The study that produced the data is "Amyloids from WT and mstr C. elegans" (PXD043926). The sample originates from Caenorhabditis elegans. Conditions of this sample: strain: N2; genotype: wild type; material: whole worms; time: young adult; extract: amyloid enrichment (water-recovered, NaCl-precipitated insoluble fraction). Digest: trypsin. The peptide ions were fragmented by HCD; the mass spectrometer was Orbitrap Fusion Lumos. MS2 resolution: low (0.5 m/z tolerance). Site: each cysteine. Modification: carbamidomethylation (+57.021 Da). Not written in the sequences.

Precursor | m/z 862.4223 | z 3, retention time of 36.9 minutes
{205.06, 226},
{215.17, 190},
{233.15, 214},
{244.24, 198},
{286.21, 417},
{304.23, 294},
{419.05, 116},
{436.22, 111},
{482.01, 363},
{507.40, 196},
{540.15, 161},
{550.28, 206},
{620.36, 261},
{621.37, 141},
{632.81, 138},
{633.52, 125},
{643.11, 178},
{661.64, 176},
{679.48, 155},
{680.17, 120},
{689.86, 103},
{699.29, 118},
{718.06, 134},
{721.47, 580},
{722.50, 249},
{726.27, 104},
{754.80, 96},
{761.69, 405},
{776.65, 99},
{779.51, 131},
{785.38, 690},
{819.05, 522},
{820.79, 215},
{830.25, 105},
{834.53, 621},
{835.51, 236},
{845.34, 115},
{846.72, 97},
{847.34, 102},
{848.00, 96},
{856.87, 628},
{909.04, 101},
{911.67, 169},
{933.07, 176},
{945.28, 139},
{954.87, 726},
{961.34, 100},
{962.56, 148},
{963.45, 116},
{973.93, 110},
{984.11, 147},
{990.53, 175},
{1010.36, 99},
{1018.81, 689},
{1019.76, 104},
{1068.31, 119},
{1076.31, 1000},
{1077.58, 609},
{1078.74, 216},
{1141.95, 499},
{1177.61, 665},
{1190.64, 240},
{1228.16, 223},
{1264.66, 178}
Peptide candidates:
- MTAMDGASKNAGEMIDKLTLAFNR, probability 0.99
Modifications: none
Formula: C108H181N31O36S3
Precursor error: +0.1 ppm
Share of listed intensity explained: 68%
Measured neutral mass: 2584.245 Da
Fragment ions: 436.22 [y3+ +FNR]; 507.40 [y4+ +A]; 620.36 [y5+ +L]; 721.47 [y6+ +T]; 834.53 [y7+ +L]; 962.56 [y8+ +K]; 482.01 [y8++]; 1077.58 [y9+ +D]; 1190.64 [y10+ +I]; 661.64 [y11++ +M]; 726.27 [y12++ +E]; 954.87 [y17++]; 1018.81 [y19++ +GA]; 1076.31 [y20++ +D]; 1141.95 [y21++ +M]; 761.69 [y21+++]; 785.38 [y22+++ +A]; 819.05 [y23+++ +T]; 233.15 [b2+ +MT]; 304.23 [b3+ +A]; 550.28 [b5+ +MD]; 1264.66 [b13+]; 632.81 [b13++]; 933.07 [b18++]; 215.17 [b2-H2O+]; 286.21 [b3-H2O+]; 205.06 [a2+]; 754.80 [b15++ or y13++]; 621.37 [y5+ 13C]; 722.50 [y6+ 13C]; 835.51 [y7+ 13C]; 963.45 [y8+ 13C]; 1078.74 [y9+ 13C]